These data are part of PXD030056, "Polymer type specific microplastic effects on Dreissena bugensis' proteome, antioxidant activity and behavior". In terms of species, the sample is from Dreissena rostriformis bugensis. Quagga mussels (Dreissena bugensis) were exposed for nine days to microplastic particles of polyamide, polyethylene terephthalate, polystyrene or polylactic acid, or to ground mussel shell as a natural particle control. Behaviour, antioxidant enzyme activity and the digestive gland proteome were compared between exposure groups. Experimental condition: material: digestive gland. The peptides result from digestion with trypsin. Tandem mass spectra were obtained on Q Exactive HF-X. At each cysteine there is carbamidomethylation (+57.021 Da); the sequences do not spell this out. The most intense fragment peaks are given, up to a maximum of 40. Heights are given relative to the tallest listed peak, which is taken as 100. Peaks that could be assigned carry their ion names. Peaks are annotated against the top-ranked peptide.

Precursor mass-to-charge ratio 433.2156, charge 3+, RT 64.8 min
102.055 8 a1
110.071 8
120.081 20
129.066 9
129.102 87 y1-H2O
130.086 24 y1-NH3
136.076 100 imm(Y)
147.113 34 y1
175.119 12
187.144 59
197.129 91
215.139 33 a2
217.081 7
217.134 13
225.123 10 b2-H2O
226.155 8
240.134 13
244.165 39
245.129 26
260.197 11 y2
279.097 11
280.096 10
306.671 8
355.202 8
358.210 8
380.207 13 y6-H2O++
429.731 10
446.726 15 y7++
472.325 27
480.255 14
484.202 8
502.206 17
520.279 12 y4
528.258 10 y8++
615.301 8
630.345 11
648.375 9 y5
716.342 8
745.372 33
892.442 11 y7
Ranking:
* ELYDEKEMLK - 99%
Chemical formula: C57H92N12O20S
Calculated mass: 1296.6272 Da
Precursor mass error: -1.7 ppm
Cleavages seen: 6 of 9
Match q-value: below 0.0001
Measured neutral mass: 1296.625 Da
Order not shown by the fragments: E1-L2, D4-E5, E7-M8